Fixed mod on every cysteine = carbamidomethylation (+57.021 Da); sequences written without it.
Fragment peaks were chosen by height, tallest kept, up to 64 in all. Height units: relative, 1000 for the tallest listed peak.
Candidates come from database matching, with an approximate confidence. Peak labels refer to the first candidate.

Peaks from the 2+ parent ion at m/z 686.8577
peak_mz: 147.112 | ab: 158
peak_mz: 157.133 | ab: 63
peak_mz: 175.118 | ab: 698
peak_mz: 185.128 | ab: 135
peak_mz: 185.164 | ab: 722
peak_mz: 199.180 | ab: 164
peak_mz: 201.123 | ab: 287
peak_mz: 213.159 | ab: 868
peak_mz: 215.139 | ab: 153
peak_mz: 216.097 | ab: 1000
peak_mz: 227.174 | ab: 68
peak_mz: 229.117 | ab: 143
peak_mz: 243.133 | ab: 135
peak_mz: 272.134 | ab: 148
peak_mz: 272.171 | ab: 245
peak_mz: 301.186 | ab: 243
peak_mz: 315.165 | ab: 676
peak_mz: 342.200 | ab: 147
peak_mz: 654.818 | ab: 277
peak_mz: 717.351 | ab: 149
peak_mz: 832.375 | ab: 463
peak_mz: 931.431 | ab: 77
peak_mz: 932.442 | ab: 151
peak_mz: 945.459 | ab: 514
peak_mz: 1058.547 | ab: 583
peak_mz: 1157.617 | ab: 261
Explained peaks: 175.12 y1 +R; 717.35 y7; 832.38 y8 +D; 945.46 y9 +L; 1058.55 y10 +L; 1157.62 y11 +V; 216.10 b2 +SQ; 315.17 b3 +V; 272.13 y3-NH3; 185.16 int VL-CO; 199.18 int LL-CO; 201.12 int LD-CO; 213.16 int VL; 227.17 int LL; 229.12 int LD; 342.20 int LLD
Top hit: SQVLLDEVQ(+0.98)AGGR
ID confidence: fairly high
PTMs: deamidation on Q9 | Formula: C57H97N17O22 | Calculated mass: 1371.6994 Da | Error: +1.0 ppm | Cleavages seen: 6 of 12 | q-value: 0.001 | Residues the ladder does not order: S1-Q2, E7-G12

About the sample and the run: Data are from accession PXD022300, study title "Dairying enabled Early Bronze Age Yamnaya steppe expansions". Ancient dental calculus from individuals of the western Eurasian steppe, from the Eneolithic to the Late Bronze Age, was analysed by shotgun palaeoproteomics. The aim was to detect dietary milk proteins and their animal source, and to test whether dairying began at the start of the Early Bronze Age. Each run is one individual's calculus extract. Conditions of this sample: organism: Homo sapiens; material: dental calculus (ancient). Digestion protease: trypsin. Instrument: Q Exactive HF.